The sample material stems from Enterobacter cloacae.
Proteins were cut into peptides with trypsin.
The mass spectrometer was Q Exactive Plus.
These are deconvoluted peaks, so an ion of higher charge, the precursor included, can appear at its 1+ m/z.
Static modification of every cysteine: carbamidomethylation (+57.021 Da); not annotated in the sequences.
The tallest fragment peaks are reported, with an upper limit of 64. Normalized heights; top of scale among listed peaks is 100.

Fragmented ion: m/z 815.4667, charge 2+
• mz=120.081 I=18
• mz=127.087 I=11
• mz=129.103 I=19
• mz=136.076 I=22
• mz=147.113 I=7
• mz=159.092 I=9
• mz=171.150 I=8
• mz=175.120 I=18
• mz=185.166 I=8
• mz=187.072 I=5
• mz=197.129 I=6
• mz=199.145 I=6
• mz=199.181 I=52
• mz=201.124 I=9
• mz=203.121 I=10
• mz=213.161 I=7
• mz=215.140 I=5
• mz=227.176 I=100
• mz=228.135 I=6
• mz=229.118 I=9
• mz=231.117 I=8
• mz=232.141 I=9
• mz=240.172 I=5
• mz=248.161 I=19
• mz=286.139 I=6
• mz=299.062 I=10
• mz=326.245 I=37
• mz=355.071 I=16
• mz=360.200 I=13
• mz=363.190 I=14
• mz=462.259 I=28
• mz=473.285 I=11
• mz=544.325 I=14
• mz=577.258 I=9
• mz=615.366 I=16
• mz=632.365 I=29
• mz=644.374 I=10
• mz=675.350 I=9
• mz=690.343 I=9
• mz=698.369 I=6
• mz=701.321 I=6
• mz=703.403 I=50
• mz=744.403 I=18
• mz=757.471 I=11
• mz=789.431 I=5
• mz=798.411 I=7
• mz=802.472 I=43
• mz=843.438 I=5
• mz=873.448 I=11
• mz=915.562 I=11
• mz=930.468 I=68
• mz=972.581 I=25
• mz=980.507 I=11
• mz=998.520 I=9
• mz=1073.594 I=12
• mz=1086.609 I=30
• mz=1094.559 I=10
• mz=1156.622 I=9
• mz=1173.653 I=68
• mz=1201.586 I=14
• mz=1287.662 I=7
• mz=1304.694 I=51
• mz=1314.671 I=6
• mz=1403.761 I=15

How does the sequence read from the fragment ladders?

Precursor record: m/z 815.4667 | charge 2+ | neutral mass 1628.919 Da.

y ladder, read from the C-terminal end, beginning with water plus a proton (19.018):
y1 147.113: +128.095 = K
y2 248.161: +101.048 = T
y3 363.190: +115.029 = D
y4 462.259: +99.069 = V
y6 632.365: +170.106 = tentatively A + V, or G + L/I, order unknown
y7 703.403: +71.038 = A
y8 802.472: +99.069 = V
y9 915.562: +113.090 = L/I
y10 972.581: +57.019 = G
y11 1086.609: +114.028 = N
y12 1173.653: +87.044 = S
y13 1304.694: +131.041 = M
y14 1403.761: +99.067 = V
From the last y ion to the intact peptide (MH+): 226.17 = a mass that would fit L/I + L/I

b series, N-terminal end first, starting from the mass of a proton (1.007):
b2 227.176: +226.169 = a mass that would fit L/I + L/I
b3 326.245: +99.069 = V
b5 544.325: +218.080 = tentatively A + M(+15.99), or M + S, order unknown

From these steps alone: [gap 226.169]VMSNGLVA[gap 170.106]VDTK. Read L as L or I.

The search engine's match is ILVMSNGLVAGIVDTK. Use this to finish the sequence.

226.169: IL, 226.168 by calculation
170.106: GI, 170.106 by calculation
Total: 1628.917 Da calculated, 1628.919 Da from the precursor.

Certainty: secure
Peak assignments: y(1)-H2O (129.10); y(1) (147.11); LV-CO internal (185.17); a(2) (199.18); VM-CO internal (203.12); LV internal (213.16); b(2) (227.18); VAG internal (228.14); VM internal (231.12); y(2) (248.16); b(3) (326.25); y(3) (363.19); y(4) (462.26); b(5) (544.33); y(6) (632.37); y(7) (703.40); y(8) (802.47); y(9) (915.56); y(10) (972.58); y(11) (1086.61); y(12)-NH3 (1156.62); y(12) (1173.65); y(13)-NH3 (1287.66); y(13) (1304.69); y(14) (1403.76)